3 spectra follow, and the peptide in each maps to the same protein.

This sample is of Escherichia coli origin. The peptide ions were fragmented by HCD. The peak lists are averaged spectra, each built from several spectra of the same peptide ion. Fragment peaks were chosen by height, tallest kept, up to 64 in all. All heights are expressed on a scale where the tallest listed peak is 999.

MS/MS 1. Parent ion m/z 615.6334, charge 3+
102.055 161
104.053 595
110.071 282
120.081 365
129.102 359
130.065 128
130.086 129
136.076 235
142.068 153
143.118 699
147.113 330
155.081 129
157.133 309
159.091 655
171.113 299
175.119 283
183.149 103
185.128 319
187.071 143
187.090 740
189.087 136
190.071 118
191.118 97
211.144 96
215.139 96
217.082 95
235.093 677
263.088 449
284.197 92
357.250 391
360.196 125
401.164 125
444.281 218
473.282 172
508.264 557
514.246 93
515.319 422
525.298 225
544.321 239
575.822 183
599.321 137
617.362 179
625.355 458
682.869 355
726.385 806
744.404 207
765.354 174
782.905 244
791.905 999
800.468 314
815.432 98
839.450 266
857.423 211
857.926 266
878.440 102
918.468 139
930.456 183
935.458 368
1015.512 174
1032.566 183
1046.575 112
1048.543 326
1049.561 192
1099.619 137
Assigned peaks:
| m/z | ion |
|---|---|
| 791.905 | y13++ |
| 726.385 | y12++ |
| 235.093 | a2 |
| 104.053 | imm(M) |
| 625.355 | y10++ |
| 263.088 | b2 |
| 120.081 | imm(F) |
| 682.869 | y11++ |
| 175.119 | y1 |
| 839.450 | y6 |
| 857.926 | y14++ isotope |
| 782.905 | y13-H2O++ |
| 136.076 | imm(Y) |
| 525.298 | y8++ |
| 857.423 | y14++ |
| 575.822 | y9++ |
| 1032.566 | y8-NH3 |
Top candidate: MMMSDVTPIYFRPTR
Estimated confidence: 0.99
Close rivals: none found

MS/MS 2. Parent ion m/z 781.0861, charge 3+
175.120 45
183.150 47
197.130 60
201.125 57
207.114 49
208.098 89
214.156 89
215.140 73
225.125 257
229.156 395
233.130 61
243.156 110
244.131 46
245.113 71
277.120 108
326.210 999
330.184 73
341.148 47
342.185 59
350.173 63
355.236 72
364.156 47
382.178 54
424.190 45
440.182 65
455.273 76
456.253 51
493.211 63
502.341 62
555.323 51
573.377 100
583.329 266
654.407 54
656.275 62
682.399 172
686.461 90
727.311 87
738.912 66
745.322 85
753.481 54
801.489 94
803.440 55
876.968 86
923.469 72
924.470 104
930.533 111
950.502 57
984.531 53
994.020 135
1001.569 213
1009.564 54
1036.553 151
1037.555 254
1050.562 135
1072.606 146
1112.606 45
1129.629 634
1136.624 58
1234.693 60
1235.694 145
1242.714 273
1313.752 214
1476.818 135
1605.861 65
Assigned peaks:
| m/z | ion |
|---|---|
| 1129.629 | y11 |
| 1242.714 | y12 |
| 225.125 | b2-NH3 |
| 1313.752 | y13 |
| 1001.569 | y9 |
| 1072.606 | y10 |
| 1476.818 | y14 |
| 1050.562 | y19++ |
| 994.020 | y18++ |
| 930.533 | y8 |
| 277.120 | internal-FE |
| 573.377 | y5 |
| 801.489 | y7 |
| 686.461 | y6 |
| 214.156 | a2 |
| 876.968 | y16++ |
| 355.236 | b3 |
| 738.912 | y14++ |
| 440.182 | internal-FEY |
| 1605.861 | y15 |
| 502.341 | y4 |
| 950.502 | y17++ |
| 201.125 | internal-IS |
| 803.440 | y15++ |
| 382.178 | internal-SFF |
| 364.156 | internal-EYA |
| 1112.606 | y11-NH3 |
| 424.190 | internal-FFE |
Top candidate: LQISFFEYALGAAEDIANKIK
Estimated confidence: 0.99
Close rivals: none found

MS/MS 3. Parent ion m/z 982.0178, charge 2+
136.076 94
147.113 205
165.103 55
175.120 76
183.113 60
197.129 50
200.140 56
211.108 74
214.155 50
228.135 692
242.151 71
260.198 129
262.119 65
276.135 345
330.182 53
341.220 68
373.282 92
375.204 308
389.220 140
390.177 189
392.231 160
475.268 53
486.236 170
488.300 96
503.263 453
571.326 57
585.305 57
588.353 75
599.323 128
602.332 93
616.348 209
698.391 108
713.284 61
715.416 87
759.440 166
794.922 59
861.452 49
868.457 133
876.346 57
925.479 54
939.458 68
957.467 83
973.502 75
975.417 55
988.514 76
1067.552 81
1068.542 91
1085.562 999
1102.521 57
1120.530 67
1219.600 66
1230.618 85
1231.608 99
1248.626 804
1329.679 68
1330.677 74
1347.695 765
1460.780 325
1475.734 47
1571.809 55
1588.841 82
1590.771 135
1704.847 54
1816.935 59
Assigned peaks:
| m/z | ion |
|---|---|
| 1085.562 | y9 |
| 1248.626 | y10 |
| 1347.695 | y11 |
| 228.135 | b2 |
| 503.263 | b4 |
| 276.135 | internal-FQ |
| 1460.780 | y12 |
| 375.204 | b3 |
| 616.348 | b5 |
| 147.113 | y1 |
| 390.177 | internal-NFQ |
| 486.236 | b4-NH3 |
| 759.440 | y6 |
| 389.220 | internal-FQI |
| 1590.771 | b13 |
| 868.457 | y14++ |
| 260.198 | y2 |
| 599.323 | b5-NH3 |
| 698.391 | b6-NH3 |
| 1231.608 | y10-NH3 |
| 136.076 | imm(Y) |
| 373.282 | y3 |
| 1068.542 | y9-NH3 |
| 715.416 | b6 |
| 1230.618 | y10-H2O |
| 1588.841 | y13 |
| 1067.552 | y9-H2O |
| 988.514 | y8 |
| 973.502 | precursor-NH3++ |
| 588.353 | a5 |
| 211.108 | b2-NH3 |
| 1330.677 | y11-NH3 |
| 242.151 | internal-QI |
| 1329.679 | y11-H2O |
| 341.220 | internal-QIV |
| 262.119 | internal-NF |
| 713.284 | internal-PNDRDD |
| 1816.935 | b15 |
| 794.922 | y13++ |
| 200.140 | a2 |
| 1571.809 | y13-NH3 |
| 925.479 | y15++ |
| 475.268 | a4 |
| 214.155 | internal-QI-CO |
| 861.452 | b7-NH3 |
| 1475.734 | b12 |
Top candidate: LNFQIVYPNDRDDLLK
Estimated confidence: 0.99
Close rivals: none found

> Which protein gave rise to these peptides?
Inducible lysine decarboxylase (cadA, P0A9H3).

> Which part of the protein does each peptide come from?
LNFQIVYPNDRDDLLK (29-44), LQISFFEYALGAAEDIANKIK (98-118), MMMSDVTPIYFRPTR (252-266).

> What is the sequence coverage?
7% of the protein: 52 of 715 residues.